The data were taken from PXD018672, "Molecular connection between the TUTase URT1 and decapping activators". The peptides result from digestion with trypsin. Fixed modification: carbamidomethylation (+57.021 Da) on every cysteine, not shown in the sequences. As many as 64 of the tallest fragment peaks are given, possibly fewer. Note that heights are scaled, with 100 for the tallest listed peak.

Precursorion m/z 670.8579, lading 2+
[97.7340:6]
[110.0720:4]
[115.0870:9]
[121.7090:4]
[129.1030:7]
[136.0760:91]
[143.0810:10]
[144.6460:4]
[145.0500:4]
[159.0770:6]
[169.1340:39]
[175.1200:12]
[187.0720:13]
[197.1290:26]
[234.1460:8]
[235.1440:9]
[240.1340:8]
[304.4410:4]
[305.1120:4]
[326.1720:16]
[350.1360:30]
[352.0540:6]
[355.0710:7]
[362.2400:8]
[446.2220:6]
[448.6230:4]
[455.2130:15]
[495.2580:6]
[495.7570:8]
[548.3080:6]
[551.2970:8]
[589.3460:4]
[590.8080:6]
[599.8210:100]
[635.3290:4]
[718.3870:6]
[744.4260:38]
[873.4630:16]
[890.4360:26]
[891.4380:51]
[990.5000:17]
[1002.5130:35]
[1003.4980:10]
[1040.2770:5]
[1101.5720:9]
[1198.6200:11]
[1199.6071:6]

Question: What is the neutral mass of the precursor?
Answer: Taking the proton mass 1.00728 off the m/z and then multiplying by 2 gives 1339.701 Da.

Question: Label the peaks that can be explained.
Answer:
115.0870  a2
129.1030  y1-H2O
143.0810  b2
234.1460  y2
240.1340  b3
326.1720  PVE internal
362.2400  y3
455.2130  PVEE internal
548.3080  y5
551.2970  y10++
590.8080  y11-H2O++
599.8210  y11++
635.3290  y12++
744.4260  y7
873.4630  y8
1002.5130  y9
1101.5720  y10
1198.6200  y11

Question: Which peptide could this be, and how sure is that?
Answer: AAPVEEPVGEKSK 99%

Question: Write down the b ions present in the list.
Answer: b2 and b3.

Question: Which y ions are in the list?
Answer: y2, y3, y5, y7, y8, y9, y10, y11 and y12.